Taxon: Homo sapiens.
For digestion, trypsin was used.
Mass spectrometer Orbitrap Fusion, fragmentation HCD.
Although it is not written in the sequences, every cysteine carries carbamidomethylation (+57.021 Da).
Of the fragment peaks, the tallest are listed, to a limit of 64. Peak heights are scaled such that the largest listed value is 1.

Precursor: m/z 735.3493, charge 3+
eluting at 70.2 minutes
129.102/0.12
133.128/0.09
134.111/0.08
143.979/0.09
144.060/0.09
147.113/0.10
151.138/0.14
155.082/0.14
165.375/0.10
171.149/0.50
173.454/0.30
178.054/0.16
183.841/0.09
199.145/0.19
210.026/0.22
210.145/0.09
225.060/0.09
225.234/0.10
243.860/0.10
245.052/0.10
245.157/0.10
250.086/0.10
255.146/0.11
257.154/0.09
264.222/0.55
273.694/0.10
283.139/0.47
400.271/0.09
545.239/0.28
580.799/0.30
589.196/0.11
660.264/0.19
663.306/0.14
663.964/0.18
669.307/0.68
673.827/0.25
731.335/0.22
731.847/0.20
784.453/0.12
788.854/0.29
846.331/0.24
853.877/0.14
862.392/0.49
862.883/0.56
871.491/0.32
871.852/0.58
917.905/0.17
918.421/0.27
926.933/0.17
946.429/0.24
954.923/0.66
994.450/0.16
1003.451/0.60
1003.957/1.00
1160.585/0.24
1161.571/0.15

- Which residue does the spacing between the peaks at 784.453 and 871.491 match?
  Difference 87.038, in line with serine (S) (residue mass 87.032).

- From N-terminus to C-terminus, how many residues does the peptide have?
  Number of residues: 20.

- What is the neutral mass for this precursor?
  Applying (m/z − 1.00728) × 3 yields 2203.026 Da.

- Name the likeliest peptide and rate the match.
  VVPGQFDDADSSDSENR[Label:13C(6)]DLK[Label:2H(4)] (almost certain)

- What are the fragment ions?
  y18++ isotope at 1003.957 | y18+++ at 669.307 | y17++ at 954.923 | y18++ at 1003.451 | y2+ at 264.222 | a2+ at 171.149 | y15++ at 862.392 | internal PGQ at 283.139 | y7+ at 871.491 | y10++ at 580.799 | y14++ at 788.854 | internal PGQFD at 545.239 | y12++ at 673.827 | y10+ at 1160.585 | y17-NH3++ at 946.429 | y13++ at 731.335 | internal PGQFDD at 660.264 | b2+ at 199.145 | y16-NH3++ at 917.905 | y18-H2O++ at 994.450 | y15-NH3++ at 853.877 | internal PG at 155.082 | y1+ at 151.138 | y6+ at 784.453 | y1-H2O+ at 133.128 | y1-NH3+ at 134.111